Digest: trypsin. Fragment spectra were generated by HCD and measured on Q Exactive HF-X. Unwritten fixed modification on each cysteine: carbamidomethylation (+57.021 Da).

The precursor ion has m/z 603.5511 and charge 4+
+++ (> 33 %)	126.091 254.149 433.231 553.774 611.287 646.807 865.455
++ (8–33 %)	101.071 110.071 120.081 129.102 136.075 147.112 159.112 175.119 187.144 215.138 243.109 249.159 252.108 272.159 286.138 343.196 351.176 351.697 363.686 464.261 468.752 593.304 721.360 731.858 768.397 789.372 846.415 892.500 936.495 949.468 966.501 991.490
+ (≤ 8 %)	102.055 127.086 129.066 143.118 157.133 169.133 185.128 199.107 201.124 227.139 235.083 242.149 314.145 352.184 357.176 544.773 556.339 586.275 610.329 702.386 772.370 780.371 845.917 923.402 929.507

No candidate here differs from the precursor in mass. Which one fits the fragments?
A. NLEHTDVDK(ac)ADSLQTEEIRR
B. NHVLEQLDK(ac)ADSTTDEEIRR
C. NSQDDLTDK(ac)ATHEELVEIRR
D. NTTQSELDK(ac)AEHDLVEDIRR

Which one? B, NHVLEQLDK(ac)ADSTTDEEIRR. Totals of matched b and y ions: 4 for A, 15 for B, 1 for C and 1 for D.

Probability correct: 0.99
Fragment ions:
101.07,imm Q
102.06,imm E
110.07,imm H
126.09,imm K(ac)-NH3
143.12,imm K(ac)
175.12,y1
235.08,b2-NH3
252.11,b2
351.18,b3
351.70,y5++
357.18,internal QLD
464.26,b4
544.77,y9-H2O++
553.77,y9++
593.30,b5
611.29,y10++
646.81,y11++
702.39,y5
721.36,b6
731.86,y12++
780.37,y13-H2O++
789.37,y13++
845.92,y14++
846.42,y14++ isotope
949.47,b8